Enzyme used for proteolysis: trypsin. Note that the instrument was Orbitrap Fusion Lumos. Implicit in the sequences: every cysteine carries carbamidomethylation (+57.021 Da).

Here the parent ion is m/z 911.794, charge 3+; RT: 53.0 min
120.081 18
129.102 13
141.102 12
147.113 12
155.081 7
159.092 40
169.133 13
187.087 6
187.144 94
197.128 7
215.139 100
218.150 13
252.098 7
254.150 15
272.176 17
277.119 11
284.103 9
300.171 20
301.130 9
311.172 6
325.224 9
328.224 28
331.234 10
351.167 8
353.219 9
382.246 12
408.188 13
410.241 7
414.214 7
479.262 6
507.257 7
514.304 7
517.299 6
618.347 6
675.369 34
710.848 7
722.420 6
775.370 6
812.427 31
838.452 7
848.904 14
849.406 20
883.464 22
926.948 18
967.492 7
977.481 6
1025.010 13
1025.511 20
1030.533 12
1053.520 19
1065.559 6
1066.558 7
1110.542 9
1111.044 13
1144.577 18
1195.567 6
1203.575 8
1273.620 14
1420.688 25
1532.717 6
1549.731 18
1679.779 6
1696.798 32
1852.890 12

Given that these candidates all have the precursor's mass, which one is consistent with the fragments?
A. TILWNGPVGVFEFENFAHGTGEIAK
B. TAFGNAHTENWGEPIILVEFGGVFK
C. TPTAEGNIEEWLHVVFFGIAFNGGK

Candidate A. How many b and y ions match? 26 for A, 4 for B and 1 for C.

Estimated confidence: almost certain
Matched peaks:
m/z 120.08: imm. F
m/z 129.10: y1-H2O
m/z 147.11: y1
m/z 155.08: int GP
m/z 159.09: imm. W
m/z 187.14: a2
m/z 197.13: b2-H2O
m/z 215.14: b2
m/z 218.15: y2
m/z 254.15: int GPV
m/z 272.18: int LW-CO
m/z 277.12: int FE
m/z 300.17: int LW
m/z 301.13: int WN
m/z 311.17: int GPVG
m/z 328.22: b3
m/z 331.23: y3
m/z 353.22: int PVGV
m/z 414.21: int LWN
m/z 507.26: y10-NH3^2
m/z 514.30: b4
m/z 517.30: y5
m/z 618.35: y6
m/z 675.37: y7
m/z 710.85: y13^2
m/z 775.37: y14^2
m/z 812.43: y8
m/z 848.90: y15^2
m/z 849.41: y15^2 13C
m/z 883.46: y9
m/z 926.95: y17^2
m/z 1025.01: y19^2
m/z 1025.51: y19^2 13C
m/z 1030.53: y10
m/z 1053.52: y20^2
m/z 1110.54: y21^2
m/z 1111.04: y21^2 13C
m/z 1144.58: y11
m/z 1203.58: y22^2
m/z 1273.62: y12
m/z 1420.69: y13
m/z 1532.72: y14-NH3
m/z 1549.73: y14
m/z 1679.78: y15-NH3
m/z 1696.80: y15
m/z 1852.89: y17